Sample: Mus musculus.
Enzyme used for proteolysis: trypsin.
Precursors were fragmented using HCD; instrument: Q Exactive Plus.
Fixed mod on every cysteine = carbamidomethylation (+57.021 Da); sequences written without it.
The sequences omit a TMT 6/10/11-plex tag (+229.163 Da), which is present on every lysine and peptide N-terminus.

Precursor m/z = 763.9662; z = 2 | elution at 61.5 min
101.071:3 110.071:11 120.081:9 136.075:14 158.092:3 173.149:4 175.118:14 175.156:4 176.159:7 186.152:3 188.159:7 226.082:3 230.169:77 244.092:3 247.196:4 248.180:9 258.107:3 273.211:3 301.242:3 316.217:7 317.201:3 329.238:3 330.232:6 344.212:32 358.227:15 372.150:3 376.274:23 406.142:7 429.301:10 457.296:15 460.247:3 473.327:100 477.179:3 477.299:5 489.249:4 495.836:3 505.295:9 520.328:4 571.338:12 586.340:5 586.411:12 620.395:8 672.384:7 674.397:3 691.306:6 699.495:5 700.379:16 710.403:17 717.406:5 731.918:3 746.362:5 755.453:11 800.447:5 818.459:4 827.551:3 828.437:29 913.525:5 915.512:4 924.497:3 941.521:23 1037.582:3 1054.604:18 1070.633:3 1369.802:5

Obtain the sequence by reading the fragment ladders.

At charge 2+, a precursor m/z of 763.9662 gives a neutral mass of 1525.918 Da.

Take water plus a proton (19.018) as the start and read the y series from the C-terminus:
y1 376.274: +357.256 = K(+229.16)
y2 473.327: +97.053 = P
y3 586.411: +113.084 = L/I
y4 699.495: +113.084 = L/I
y5 827.551: +128.056 = Q
y7 1070.633: +243.082 = a gap consistent with D + Q, or E + N, or G + W
Step from the last y ion to MH+: 456.29 = a gap consistent with A + R, or L/I + N, or Q + V, after taking off the terminal +229.16

Series: b; read from: N-terminus; start: a proton (1.007):
b1 344.212: +343.205 = N with the terminal +229.16
b2 457.296: +113.084 = L/I
b3 571.338: +114.042 = N
b4 700.379: +129.041 = E
b5 828.437: +128.058 = Q
b6 941.521: +113.084 = L/I
b7 1054.604: +113.083 = L/I
Remaining mass between the last b ion and MH+ - H2O: 454.31 = a gap consistent with K(+229.16) + P

NLNEQLLPK, calculated mass 1525.923 Da, is the peptide that was matched. The steps do not tell L from I, so the letters chosen there are not shown by the ladders.

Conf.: 99%
Explained peaks: 473.33 = y2+, 230.17 = tag ion, 344.21 = b1+, 828.44 = b5+, 376.27 = y1+, 941.52 = b6+, 1054.60 = b7+, 700.38 = b4+, 457.30 = b2+, 571.34 = b3+, 586.41 = y3+, 755.45 = prec-NH3++, 429.30 = a2+, 316.22 = a1+, 672.38 = a4+, 913.53 = a6+, 800.45 = a5+, 699.50 = y4+, 244.09 = internal NE, 827.55 = y5+, 372.15 = internal NEQ, 258.11 = internal EQ, 924.50 = b6-NH3+, 226.08 = internal NE-H2O, 1070.63 = y7+, 101.07 = imm(Q), 1037.58 = b7-NH3+